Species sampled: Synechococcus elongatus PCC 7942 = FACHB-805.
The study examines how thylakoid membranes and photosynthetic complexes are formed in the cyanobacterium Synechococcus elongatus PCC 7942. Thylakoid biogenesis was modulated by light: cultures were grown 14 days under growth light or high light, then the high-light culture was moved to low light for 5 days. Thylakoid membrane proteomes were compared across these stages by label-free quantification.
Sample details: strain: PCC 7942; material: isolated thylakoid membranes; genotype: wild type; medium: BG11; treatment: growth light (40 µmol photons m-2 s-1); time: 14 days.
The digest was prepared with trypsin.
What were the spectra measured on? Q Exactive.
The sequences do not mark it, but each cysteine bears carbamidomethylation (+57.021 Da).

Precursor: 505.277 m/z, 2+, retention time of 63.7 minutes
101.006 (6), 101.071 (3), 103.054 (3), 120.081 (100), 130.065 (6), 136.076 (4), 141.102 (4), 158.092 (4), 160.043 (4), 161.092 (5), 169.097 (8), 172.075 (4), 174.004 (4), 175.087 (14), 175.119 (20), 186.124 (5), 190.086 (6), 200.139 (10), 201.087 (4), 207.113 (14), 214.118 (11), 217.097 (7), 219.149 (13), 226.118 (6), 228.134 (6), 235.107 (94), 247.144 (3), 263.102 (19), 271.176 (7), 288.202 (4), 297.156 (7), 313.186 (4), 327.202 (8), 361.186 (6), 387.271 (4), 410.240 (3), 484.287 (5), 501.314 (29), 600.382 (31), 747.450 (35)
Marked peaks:
  175.119 y1+ +R
  288.202 y2+ +L
  387.271 y3+ +V
  501.314 y4+ +N
  600.382 y5+ +V
  747.450 y6+ +F
  263.102 b2+ +DF
  158.092 y1-NH3+
  271.176 y2-NH3+
  484.287 y4-NH3+
  235.107 a2+
  186.124 int(VN-CO)
  214.118 int(VN)
  219.149 int(FV-CO)
  247.144 int(FV)
  313.186 int(VNV)
  327.202 int(NVL)
  361.186 int(FVN)
  120.081 F immonium
Best match: DFFVNVLR, 99%
Monoisotopic mass: 1008.5393 Da
Explained intensity: 76%
Backbone bonds with an ion: 6 of 7
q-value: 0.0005
Organism: Synechococcus elongatus
Measured neutral mass: 1008.539 Da